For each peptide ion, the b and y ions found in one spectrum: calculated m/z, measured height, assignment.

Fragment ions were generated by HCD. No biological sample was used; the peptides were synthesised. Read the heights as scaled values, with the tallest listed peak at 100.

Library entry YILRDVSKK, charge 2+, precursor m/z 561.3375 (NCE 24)
975.562,100 [b8]
147.113,72 [y1]
661.367,52 [b5]
461.308,48 [y4]
847.467,33 [b7]
488.285,23 [b8++]
760.435,14 [b6]
275.208,12 [y2]
845.520,10 [y7]
277.155,9 [b2]
362.240,6 [y3]
546.340,6 [b4]
423.264,5 [y7++]
479.806,4 [y8++]
732.436,4 [y6]
576.335,3 [y5]

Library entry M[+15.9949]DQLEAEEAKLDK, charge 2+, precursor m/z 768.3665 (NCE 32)
391.128,100 [b3]
1032.521,80 [y9]
903.478,79 [y8]
1145.605,56 [y10]
263.070,42 [b2]
832.441,28 [y7]
262.140,26 [y2]
375.224,25 [y3]
574.356,24 [y5]
503.319,20 [y4]
504.212,20 [b4]
703.398,20 [y6]
147.113,16 [y1]
1273.663,12 [y11]
633.255,10 [b5]
1388.690,7 [y12]
637.335,6 [y11++]
962.377,4 [b8]
695.314,3 [b12++]
452.243,2 [y8++]
694.849,2 [y12++]

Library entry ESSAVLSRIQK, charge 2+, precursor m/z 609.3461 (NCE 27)
744.473,100 [y6]
631.389,53 [y5]
843.541,46 [y7]
501.309,34 [y9++]
544.825,25 [y10++]
943.521,19 [b9]
1071.579,19 [b10]
147.113,17 [y1]
375.151,17 [b4]
474.219,15 [b5]
914.578,14 [y8]
1001.610,14 [y9]
275.171,10 [y2]
217.082,8 [b2]
304.114,8 [b3]
457.793,8 [y8++]
544.357,7 [y4]
830.437,7 [b8]
388.255,5 [y3]
422.274,5 [y7++]
587.304,5 [b6]
372.740,2 [y6++]

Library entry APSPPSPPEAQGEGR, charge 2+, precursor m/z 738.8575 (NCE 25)
611.297,100 [y12++]
654.813,21 [y13++]
940.448,16 [y9]
1124.533,12 [y11]
537.267,7 [b6]
1308.618,6 [y13]
703.339,5 [y14++]
1221.586,4 [y12]
169.097,3 [b2]
256.129,3 [b3]
353.182,3 [b4]
470.728,3 [y9++]
562.770,3 [y11++]
232.140,2 [y2]
617.300,2 [y6]
1027.480,2 [y10]
843.396,1 [y8]
1245.575,1 [b13]

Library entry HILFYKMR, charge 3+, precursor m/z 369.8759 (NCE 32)
434.254,100 [y3]
306.159,91 [y2]
175.119,65 [y1]
251.150,65 [b2]
364.234,63 [b3]
597.318,57 [y4]
744.386,28 [y5]
511.303,24 [b4]
372.697,7 [y5++]
857.470,7 [y6]
429.239,6 [y6++]
299.163,5 [y4++]
217.631,4 [y3++]
485.781,2 [y7++]
674.366,2 [b5]

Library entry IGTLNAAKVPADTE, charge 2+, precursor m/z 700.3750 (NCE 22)
532.225,100 [y5]
868.525,39 [b9]
249.108,26 [y2]
626.848,21 [b13++]
830.425,14 [y8]
272.160,13 [b3]
1015.505,13 [y10]
576.325,12 [b12++]
631.293,10 [y6]
385.245,8 [b4]
570.325,8 [b6]
901.463,8 [y9]
148.060,7 [y1]
364.135,7 [y3]
759.388,7 [y7]
499.287,6 [b5]
1151.642,6 [b12]
769.457,5 [b8]
641.362,4 [b7]
1036.615,4 [b11]
171.113,3 [b2]
615.322,3 [y12++]
435.172,2 [y4]
564.798,2 [y11++]
643.833,2 [y13++]
1128.589,2 [y11]
518.811,1 [b11++]